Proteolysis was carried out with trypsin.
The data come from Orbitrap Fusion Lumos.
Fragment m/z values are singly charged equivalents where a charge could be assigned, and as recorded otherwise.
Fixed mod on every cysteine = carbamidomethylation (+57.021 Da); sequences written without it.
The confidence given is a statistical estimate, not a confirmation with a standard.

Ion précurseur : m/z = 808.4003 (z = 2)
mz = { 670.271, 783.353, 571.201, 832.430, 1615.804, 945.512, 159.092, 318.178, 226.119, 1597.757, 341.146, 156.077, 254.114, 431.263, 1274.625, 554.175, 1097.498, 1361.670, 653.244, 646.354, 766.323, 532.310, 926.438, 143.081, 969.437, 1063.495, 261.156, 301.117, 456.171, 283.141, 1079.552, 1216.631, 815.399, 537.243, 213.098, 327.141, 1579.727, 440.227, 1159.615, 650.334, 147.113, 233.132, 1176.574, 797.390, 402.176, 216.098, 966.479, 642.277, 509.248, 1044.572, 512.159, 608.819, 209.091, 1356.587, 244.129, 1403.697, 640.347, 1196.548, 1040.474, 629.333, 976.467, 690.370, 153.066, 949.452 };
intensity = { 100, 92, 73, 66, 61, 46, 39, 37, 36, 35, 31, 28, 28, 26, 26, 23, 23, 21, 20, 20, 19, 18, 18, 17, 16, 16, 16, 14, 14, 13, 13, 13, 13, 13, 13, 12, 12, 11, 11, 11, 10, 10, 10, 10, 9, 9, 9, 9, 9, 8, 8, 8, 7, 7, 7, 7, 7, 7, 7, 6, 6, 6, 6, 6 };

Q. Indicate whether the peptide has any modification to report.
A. Negative.

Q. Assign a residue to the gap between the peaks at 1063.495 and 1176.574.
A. A difference of 113.079 is observed; it matches leucine or isoleucine (L/I), residue mass 113.084.

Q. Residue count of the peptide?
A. The peptide has 14 residues.

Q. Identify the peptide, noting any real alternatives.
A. DGQVHLFEHILNGH [very high, 99%]

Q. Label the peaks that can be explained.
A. 1615.80 is prec, 156.08 is y1, 926.44 is b8, 1063.50 is b9, 301.12 is b3, 1079.55 is y9, 1216.63 is y10, 537.24 is b5, 213.10 is y2, 327.14 is y3, 440.23 is y4, 650.33 is b6, 1176.57 is b10, 797.39 is b7, 966.48 is y8, 509.25 is a5, 608.82 is y10++, 1403.70 is b12, 690.37 is y6, 949.45 is y8-NH3

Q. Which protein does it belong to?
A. WD repeat-containing protein 43 (Wdr43, Q6ZQL4), residues 292 to 305.

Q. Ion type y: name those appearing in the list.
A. y1, y2, y3, y4, y6, y8, y9 and y10.

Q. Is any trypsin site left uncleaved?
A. It has none.